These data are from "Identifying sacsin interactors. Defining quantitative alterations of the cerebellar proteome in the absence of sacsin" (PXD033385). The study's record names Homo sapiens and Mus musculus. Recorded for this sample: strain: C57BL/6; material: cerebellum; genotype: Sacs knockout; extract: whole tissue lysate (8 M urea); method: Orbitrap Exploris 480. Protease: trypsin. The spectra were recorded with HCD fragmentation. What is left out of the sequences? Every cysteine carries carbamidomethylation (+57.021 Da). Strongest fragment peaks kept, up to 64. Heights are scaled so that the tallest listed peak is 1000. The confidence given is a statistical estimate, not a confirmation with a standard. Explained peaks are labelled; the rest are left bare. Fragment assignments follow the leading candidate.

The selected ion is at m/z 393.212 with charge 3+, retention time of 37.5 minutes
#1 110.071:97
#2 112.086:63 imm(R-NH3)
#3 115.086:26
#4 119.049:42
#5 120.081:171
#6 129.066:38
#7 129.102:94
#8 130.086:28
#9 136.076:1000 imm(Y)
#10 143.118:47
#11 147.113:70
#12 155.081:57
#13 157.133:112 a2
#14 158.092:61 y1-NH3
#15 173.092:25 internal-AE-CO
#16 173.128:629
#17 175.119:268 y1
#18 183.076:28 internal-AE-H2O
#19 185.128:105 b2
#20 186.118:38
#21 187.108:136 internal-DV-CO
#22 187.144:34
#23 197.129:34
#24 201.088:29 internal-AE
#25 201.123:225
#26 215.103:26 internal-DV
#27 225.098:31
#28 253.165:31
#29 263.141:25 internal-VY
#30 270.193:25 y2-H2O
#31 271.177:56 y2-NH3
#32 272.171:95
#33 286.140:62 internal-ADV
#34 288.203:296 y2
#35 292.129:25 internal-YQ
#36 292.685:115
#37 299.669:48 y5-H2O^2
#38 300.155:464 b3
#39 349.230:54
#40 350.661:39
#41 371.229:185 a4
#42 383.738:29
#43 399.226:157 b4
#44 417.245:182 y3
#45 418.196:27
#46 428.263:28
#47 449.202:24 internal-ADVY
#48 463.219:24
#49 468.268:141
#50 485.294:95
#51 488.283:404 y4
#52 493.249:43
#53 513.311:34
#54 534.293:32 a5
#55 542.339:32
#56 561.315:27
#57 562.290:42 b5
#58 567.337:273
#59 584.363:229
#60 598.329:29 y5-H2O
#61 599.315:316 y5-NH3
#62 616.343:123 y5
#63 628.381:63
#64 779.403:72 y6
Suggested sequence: LADVYQAELR, almost certain, 99%
Calculated mass: 1176.6139 Da | Explained intensity: 59% | Bond coverage: 8 of 9 | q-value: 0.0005